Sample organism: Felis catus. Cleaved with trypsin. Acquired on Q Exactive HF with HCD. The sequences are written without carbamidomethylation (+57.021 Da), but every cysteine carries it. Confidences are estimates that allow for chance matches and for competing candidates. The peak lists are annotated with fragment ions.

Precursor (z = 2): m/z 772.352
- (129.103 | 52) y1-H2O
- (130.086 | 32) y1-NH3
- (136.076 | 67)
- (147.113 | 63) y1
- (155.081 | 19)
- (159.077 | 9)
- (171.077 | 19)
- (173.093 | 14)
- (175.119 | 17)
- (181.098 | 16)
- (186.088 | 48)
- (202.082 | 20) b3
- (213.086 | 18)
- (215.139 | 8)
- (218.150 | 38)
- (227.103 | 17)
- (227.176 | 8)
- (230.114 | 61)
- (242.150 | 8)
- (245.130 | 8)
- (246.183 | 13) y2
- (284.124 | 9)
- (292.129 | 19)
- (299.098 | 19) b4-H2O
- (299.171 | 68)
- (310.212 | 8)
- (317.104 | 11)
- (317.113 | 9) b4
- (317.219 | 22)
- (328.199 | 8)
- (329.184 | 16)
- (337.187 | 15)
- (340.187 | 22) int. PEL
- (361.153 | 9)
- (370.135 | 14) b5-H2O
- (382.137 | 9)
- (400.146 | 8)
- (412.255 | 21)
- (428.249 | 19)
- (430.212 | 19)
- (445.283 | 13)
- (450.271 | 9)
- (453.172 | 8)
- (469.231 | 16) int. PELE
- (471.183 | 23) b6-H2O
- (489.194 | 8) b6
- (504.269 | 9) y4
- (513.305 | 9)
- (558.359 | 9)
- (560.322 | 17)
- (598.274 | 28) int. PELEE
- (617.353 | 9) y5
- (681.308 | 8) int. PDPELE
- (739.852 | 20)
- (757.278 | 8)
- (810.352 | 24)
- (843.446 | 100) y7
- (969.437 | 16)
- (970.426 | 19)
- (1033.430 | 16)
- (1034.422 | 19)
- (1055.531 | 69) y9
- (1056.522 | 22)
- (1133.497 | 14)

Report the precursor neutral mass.
1542.689 Da; that is (m/z − 1.00728) times 2.

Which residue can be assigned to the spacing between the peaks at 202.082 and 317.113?
For a gap of 115.031, the match is aspartate (D), with residue mass 115.027.

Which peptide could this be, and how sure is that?
GGSDATPDPELEEVK
Confidence in the match: near certain

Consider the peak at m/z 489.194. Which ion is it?
At m/z 489.194: b6, corresponding to the first 6 residues (GGSDAT), charge 1+.

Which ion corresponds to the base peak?
The signal at m/z 843.446 corresponds to y7, namely the last 7 residues (PELEEVK), charge 1+.